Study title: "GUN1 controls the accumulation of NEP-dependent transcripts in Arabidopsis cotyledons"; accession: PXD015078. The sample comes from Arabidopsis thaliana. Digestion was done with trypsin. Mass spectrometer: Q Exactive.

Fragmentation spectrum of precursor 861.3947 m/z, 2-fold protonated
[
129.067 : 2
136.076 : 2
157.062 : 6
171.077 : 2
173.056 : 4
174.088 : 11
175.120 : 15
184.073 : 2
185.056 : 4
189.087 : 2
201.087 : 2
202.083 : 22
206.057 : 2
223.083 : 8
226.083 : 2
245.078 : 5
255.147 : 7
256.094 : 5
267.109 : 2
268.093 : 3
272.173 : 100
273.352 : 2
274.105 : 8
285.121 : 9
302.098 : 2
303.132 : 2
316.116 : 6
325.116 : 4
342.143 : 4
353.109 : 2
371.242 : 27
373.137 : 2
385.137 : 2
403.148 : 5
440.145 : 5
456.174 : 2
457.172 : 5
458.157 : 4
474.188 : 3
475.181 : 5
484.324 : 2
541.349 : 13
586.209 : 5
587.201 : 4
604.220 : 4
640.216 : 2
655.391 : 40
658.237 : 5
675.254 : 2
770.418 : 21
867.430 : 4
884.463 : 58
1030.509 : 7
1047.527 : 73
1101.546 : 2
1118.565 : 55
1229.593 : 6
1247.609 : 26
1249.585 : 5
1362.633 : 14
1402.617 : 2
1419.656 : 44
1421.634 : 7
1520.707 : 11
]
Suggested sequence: NSTGDEAYNDNGLVPR (secure)
Mods: none
Chemical formula: C70H108N22O29
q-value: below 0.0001
Order not fixed by the main ion series: N1-S2
Annotated peaks:
136.076,immonium Y
171.077,int(ST-H2O)
173.056,int(GD)
174.088,a2
175.120,y1
184.073,b2-H2O
185.056,b2-NH3
189.087,int(ST)
201.087,int(EA)
202.083,b2
245.078,int(DE)
255.147,y2-NH3
256.094,int(TGD-H2O)
272.173,y2
274.105,int(TGD)
285.121,b3-H2O
302.098,int(GDE)
303.132,b3
316.116,int(DEA)
342.143,b4-H2O
371.242,y3
373.137,int(GDEA)
403.148,int(TGDE)
457.172,b5-H2O
458.157,b5-NH3
475.181,b5
484.324,y4
541.349,y5
586.209,b6-H2O
587.201,b6-NH3
604.220,b6
655.391,y6
658.237,b7-NH3
770.418,y7
867.430,y8-NH3
884.463,y8
1030.509,y9-NH3
1047.527,y9
1101.546,y10-NH3
1118.565,y10
1229.593,y11-H2O
1247.609,y11
1362.633,y12
1419.656,y13
1520.707,y14